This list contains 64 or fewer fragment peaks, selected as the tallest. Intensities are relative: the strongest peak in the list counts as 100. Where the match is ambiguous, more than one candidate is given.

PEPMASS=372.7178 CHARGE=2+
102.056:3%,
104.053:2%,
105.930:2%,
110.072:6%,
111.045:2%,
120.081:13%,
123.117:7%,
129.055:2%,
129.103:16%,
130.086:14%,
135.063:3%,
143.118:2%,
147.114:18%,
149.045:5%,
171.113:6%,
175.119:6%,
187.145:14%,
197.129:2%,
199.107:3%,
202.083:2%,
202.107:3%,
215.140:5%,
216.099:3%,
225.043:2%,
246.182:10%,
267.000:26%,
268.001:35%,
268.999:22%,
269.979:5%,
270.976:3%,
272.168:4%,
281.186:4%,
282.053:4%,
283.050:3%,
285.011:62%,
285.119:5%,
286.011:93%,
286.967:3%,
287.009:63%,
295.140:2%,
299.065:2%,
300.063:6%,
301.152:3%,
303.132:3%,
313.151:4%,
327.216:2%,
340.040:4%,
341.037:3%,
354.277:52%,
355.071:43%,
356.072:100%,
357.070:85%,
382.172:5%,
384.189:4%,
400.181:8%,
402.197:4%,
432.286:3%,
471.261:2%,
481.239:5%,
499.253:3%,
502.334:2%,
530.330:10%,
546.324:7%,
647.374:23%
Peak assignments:
129.103	y1-H2O
130.086	y1-NH3
147.114	y1
171.113	a2
199.107	b2
246.182	y2
295.140	b3-H2O
313.151	b3
382.172	b4-H2O
400.181	b4
432.286	y4
481.239	b5-H2O
499.253	b5
546.324	y5
647.374	y6
Best hit: PTNSVVK
Confidence: 85%
Mods: none
Elemental formula: C32H57N9O11
Monoisotopic mass: 743.4178 Da
Precursor error: +4.4 ppm
Bonds covered: 6 of 6
Protein match: Malate dehydrogenase, mitochondrial (MDH1, P17505)
Specificity: one end was not made by the enzyme
Order not fixed by the main ion series: none

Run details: The sample was obtained from Saccharomyces cerevisiae. Experimental condition: material: mitochondria; genotype: fmp40 deletion; method: Orbitrap Exploris 480, DDA positive mode. Proteins were cut into peptides with trypsin. Fragmented by HCD.